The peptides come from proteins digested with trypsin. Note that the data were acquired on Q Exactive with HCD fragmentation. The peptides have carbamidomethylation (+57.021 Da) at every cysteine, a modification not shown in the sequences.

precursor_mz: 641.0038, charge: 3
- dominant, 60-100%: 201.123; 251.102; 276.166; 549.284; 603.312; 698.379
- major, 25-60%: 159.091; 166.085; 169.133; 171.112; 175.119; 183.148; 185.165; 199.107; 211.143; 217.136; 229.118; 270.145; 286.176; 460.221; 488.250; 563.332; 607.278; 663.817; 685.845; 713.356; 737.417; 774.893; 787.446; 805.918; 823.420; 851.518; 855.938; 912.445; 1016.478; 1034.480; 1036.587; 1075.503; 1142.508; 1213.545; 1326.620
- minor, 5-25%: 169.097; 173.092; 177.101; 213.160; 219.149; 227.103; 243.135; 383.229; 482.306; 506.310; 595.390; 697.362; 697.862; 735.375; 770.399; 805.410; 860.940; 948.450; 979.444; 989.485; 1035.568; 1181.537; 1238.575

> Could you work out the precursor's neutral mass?
Using (m/z − 1.00728) × 3, the mass is 1919.990 Da.

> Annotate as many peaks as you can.
183.148 (a2), 211.143 (b2), 270.145 (internal PTA), 286.176 (internal TAI), 383.229 (b4), 460.221 (y4-H2O), 595.390 (b6), 603.312 (y16+++), 607.278 (y5), 663.817 (y11++), 713.356 (y12++), 735.375 (y6), 805.410 (y14++), 805.918 (y14++ iso1), 855.938 (y15++), 979.444 (y8), 1142.508 (y9), 1213.545 (y10), 1326.620 (y11)

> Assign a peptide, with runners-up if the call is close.
LPTAIVLAYEDKEEAMK (confidence 99%)